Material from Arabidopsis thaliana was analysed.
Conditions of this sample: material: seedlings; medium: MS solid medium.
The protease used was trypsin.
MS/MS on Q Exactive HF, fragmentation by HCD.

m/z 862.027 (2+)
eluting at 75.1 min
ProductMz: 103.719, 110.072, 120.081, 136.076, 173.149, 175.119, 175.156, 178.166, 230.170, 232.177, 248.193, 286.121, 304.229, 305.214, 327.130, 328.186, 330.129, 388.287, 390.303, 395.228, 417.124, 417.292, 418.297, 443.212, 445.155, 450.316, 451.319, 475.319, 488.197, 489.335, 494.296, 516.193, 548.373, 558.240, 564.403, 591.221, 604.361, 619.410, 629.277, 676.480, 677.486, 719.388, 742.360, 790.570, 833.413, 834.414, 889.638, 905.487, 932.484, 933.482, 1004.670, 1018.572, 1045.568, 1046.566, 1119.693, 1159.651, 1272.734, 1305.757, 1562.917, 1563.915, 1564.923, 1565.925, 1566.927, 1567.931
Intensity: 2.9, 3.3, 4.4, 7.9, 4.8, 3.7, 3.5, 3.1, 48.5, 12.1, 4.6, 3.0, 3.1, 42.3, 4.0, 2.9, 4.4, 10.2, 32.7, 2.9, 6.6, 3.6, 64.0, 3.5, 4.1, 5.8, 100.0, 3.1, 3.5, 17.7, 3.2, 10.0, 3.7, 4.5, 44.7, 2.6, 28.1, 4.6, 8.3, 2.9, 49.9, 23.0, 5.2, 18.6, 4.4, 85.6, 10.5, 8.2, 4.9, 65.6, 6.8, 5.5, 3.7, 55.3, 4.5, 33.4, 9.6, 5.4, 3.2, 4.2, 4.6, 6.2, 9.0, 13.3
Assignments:
451.319,y1+
564.403,y2+
677.486,y3+
790.570,y4+
889.638,y5+
1004.670,y6+
1119.693,y7+
1305.757,y9+
418.297,b1+
489.335,b2+
604.361,b3+
719.388,b4+
834.414,b5+
933.482,b6+
1046.566,b7+
1159.651,b8+
1272.734,b9+
390.303,a1+
905.487,a6+
1018.572,a7+
328.186,internal DVI
330.129,internal DDV
417.124,internal ADDD
443.212,internal DDVI
445.155,internal DDDV
305.214,cleaved tag
Putative peptide: (tmtpro)-IADDDVILIK(tmtpro)
Confidence in the match: 99%
Molecular formula: C66[13C]14H137N13[15N]4O23
Theoretical neutral mass: 1722.0424 Da
Neutral mass: 1722.039 Da
Order taken from the database: none